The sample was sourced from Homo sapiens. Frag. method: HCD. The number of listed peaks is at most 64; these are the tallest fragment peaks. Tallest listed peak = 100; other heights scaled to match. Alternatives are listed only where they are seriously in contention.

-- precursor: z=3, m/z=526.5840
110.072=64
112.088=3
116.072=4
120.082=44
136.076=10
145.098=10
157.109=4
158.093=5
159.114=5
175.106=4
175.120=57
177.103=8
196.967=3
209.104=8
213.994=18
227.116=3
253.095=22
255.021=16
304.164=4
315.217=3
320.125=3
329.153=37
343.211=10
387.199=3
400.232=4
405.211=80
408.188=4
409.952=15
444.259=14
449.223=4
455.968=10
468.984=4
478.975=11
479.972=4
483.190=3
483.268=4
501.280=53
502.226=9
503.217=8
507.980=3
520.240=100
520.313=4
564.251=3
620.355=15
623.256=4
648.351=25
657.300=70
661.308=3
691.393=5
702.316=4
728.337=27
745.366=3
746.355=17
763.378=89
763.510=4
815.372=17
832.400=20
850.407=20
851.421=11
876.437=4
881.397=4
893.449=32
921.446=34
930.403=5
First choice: RSVTGFDSAHDTER
Estimated probability: 0.99
Close rivals: none found
Molecular formula: C64H100N22O25; Theoretical neutral mass: 1576.7230 Da; Error: +4.5 ppm; Explained intensity: 84%; Source protein: Protein-glutamine gamma-glutamyltransferase 4 (TGM4, P49221); Protein positions: 287-300
Marked peaks: 175.120 y1, 304.164 y2, 405.211 y3, 520.240 y4, 657.300 y5, 329.153 y5++, 728.337 y6, 815.372 y7, 408.188 y7++, 930.403 y8, 343.211 b3, 444.259 b4, 501.280 b5, 648.351 b6, 763.378 b7, 850.407 b8, 921.446 b9, 702.316 b13++, 157.109 y1-H2O, 158.093 y1-NH3, 387.199 y3-H2O, 502.226 y4-H2O, 503.217 y4-NH3, 227.116 b2-NH3, 483.268 b5-H2O, 745.366 b7-H2O, 746.355 b7-NH3, 832.400 b8-H2O, 315.217 a3, 620.355 a6, 893.449 a9, 209.104 internal AH, 253.095 internal HD, 320.125 internal GFD, 110.072 H immonium, 112.088 R-NH3 immonium, 120.082 F immonium